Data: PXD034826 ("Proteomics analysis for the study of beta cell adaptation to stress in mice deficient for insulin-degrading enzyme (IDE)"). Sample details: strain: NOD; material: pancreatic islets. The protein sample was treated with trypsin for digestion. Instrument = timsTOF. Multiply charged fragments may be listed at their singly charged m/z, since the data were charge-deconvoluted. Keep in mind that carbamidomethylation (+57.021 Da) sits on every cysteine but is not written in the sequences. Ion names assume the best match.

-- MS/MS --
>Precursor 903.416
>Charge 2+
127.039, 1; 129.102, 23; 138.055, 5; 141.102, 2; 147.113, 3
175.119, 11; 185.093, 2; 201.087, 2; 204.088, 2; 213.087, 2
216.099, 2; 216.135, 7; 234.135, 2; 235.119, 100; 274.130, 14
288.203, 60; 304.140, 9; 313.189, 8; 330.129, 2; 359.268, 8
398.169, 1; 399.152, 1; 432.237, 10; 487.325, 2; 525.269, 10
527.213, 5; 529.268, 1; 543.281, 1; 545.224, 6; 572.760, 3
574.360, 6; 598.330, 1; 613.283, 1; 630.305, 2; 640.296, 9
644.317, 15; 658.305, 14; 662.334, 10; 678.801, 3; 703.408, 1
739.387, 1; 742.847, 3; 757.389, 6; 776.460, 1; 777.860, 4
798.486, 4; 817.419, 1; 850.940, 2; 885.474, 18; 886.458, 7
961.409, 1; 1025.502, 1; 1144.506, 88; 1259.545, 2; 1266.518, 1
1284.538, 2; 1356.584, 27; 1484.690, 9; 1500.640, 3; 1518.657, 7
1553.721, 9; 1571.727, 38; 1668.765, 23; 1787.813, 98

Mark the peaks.
b2 at 235.119, y10 at 1144.506, y2 at 288.203, y14 at 1571.727, y12 at 1356.584, y15 at 1668.765, b6-H2O at 644.317, y1 at 175.119, b4-H2O at 432.237, b6 at 662.334, PSKPD internal at 525.269, b3-H2O at 304.140, y13 at 1484.690, y14-H2O at 1553.721, PSK internal at 313.189, b14 at 1518.657, SK internal at 216.135, y14-NH3++ at 777.860, y10++ at 572.760, y12++ at 678.801, b14-H2O at 1500.640, y13++ at 742.847, PD internal at 213.087, y11 at 1259.545, PS internal at 185.093

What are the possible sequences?
HPSKPDPSGECNPDLR [firm, 99%]

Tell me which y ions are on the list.
y1, y2, y10, y11, y12, y13, y14 and y15.

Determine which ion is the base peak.
For m/z 235.119, the assignment is b2: the first 2 residues (HP), charge 1+.

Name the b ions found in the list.
b2, b6 and b14.